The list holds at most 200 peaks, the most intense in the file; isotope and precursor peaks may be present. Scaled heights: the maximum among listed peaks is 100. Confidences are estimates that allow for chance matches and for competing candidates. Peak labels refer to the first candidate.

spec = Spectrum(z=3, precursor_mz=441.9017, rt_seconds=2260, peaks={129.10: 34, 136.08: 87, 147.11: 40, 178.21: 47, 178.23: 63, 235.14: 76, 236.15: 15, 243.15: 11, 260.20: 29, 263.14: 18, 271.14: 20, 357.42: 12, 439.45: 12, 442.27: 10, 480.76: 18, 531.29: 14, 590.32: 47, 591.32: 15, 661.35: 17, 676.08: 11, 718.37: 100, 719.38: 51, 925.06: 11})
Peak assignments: 129.10 y1-H2O+, 136.08 imm(Y), 147.11 y1+, 235.14 a2+, 236.15 a2+ 13C, 260.20 y2+, 263.14 b2+, 480.76 y9++, 531.29 y10++, 590.32 y6+, 591.32 y6+ 13C, 661.35 y7+, 718.37 y8+, 719.38 y8+ 13C
First choice: VYTK[GG]GAGSGELK
How sure: 0.99
Next best: nothing close
Modifications: a diglycine remnant of ubiquitin on K4
Calculated monoisotopic mass: 1322.6830 Da
Backbone bonds with an ion: 7 of 11
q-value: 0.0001
Order not fixed by the main ion series: V1-Y2, G7-E10

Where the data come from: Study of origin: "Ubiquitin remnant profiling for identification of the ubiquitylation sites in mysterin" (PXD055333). The sample derives from Homo sapiens. Recorded for this sample: strain: HEK293T; material: cells; extract: K-ε-GG ubiquitin remnant peptide enrichment. The proteins were cleaved with trypsin. Spectra from Orbitrap Fusion Lumos, fragmentation method HCD.